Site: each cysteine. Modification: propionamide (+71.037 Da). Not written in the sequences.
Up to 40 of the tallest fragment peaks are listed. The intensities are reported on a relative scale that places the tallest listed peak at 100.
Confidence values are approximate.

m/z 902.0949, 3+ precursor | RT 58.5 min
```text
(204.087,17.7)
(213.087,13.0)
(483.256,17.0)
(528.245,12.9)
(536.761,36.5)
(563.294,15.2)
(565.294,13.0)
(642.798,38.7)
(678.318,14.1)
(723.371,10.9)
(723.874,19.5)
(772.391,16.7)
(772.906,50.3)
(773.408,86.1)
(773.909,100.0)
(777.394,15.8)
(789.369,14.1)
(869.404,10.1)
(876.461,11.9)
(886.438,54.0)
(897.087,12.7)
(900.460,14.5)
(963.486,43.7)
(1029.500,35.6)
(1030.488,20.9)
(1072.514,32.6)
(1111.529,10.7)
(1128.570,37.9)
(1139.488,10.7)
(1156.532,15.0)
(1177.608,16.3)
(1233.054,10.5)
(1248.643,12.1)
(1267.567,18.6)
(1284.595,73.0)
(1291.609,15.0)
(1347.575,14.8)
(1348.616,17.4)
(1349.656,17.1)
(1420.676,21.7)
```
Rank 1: KLNECLQEVYEPDWPGRDEANK [strong, 90%]
Modified residues: only the fixed ones | Elemental formula: C117H178N32O40S | Calculated mass: 2703.2599 Da | Explained intensity: 39% | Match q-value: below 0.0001 | Source protein: Myc box-dependent-interacting protein 1 (BIN1, O00499) | Residues: 81-102 | Organism: Homo sapiens | Measured neutral mass: 2703.263 Da | Order not shown by the fragments: K1-Q7, Y10-E11, P12-D13, P15-K22
Identified fragments: 886.438 -> y8, 1072.514 -> y9, 536.761 -> y9^2, 1284.595 -> y11, 642.798 -> y11^2, 900.460 -> b7, 1029.500 -> b8, 1128.570 -> b9, 1420.676 -> b11, 869.404 -> y8-NH3, 528.245 -> y9-NH3^2, 1267.567 -> y11-NH3, 213.087 -> internal PD

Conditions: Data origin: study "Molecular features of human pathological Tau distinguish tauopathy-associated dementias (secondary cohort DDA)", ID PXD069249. The sample material stems from Homo sapiens. Recorded for this sample: material: brain tissue, Brodmann area 39; extract: sarkosyl-insoluble fraction; clinical group: Pick's disease. Proteins were proteolysed with trypsin. Data were collected with HCD fragmentation on Q Exactive HF.